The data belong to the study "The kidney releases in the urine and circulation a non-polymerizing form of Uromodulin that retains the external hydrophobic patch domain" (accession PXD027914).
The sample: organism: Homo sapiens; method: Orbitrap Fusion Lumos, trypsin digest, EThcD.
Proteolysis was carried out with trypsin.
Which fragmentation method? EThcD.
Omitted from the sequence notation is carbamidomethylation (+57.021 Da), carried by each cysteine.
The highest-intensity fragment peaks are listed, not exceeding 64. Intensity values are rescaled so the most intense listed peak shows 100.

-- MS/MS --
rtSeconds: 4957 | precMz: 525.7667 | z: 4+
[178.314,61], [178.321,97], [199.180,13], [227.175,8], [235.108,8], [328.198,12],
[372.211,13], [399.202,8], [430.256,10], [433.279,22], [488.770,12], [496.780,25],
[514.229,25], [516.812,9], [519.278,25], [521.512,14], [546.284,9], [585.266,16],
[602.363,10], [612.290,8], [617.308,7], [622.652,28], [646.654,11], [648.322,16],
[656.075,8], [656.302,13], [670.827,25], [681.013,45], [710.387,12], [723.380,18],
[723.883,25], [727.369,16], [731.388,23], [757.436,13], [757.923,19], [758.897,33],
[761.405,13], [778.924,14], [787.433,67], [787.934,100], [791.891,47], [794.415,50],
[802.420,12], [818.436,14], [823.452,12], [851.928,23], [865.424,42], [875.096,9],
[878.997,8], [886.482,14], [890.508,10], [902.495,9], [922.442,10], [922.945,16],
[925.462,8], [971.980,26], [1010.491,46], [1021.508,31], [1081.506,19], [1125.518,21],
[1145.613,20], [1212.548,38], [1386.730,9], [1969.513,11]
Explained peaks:
- y8^2, 496.78
- y12^2, 731.39
- y14^2, 802.42
- y16^3, 622.65
- z3, 372.21
- z4, 519.28
- z5, 648.32
- z6, 761.41
- z8^2, 488.77
- z9^2, 546.28
- z12^2, 723.38
- z13^2, 758.90
- z14^2, 794.42
- z15^2, 851.93
- z16^2, 925.46
- z16^3, 617.31
- b2, 235.11
- c3, 399.20
- c4, 514.23
- c5, 585.27
- c6, 656.30
- c9, 1010.49
- c10, 1125.52
- c11, 1212.55
- c12^2, 670.83
- c13^2, 727.37
- c14^2, 791.89
- c15^2, 865.42
- c16^2, 922.44
- c17^2, 971.98
- z7+1, 890.51
- prec-17^4, 521.51
- z12^2 iso1, 723.88
- c16^2 iso1, 922.95
Best match: FSFDAAKPEDSKIEFNVR (almost certain, 99%)
PTMs: none | Calculated monoisotopic mass: 2099.0324 Da | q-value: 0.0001 | Measured neutral mass: 2099.038 Da | Order not fixed by the main ion series: F1-S2, K7-E9